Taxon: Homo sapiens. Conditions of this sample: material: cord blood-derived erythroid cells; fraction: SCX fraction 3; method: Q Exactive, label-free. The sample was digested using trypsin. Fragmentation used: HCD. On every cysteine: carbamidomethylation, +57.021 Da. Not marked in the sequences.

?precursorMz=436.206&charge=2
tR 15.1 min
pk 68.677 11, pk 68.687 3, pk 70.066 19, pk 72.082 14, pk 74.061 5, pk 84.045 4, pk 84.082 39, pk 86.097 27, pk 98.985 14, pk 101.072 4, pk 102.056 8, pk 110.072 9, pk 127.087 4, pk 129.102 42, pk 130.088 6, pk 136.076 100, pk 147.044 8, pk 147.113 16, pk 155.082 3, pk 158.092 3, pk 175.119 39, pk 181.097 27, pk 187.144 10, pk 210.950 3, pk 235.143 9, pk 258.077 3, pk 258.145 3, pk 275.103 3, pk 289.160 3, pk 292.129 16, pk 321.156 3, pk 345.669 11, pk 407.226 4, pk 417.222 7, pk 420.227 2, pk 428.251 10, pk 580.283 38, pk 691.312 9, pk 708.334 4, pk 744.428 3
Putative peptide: YQYQNR (99%)
PTMs: none
Monoisotopic mass: 870.3984 Da
Explained intensity: 42%
Organism: Homo sapiens
Measured neutral mass: 870.397 Da
Fragment matches: y_1 = 175.12, y_2 = 289.16, y_3 = 417.22, y_4 = 580.28, y_5 = 708.33, b_2 = 292.13, y_1-NH3 = 158.09, y_5-NH3 = 691.31, b_2-NH3 = 275.10, Imm-Q-NH3 = 84.05, Imm-Q = 101.07, Imm-Y = 136.08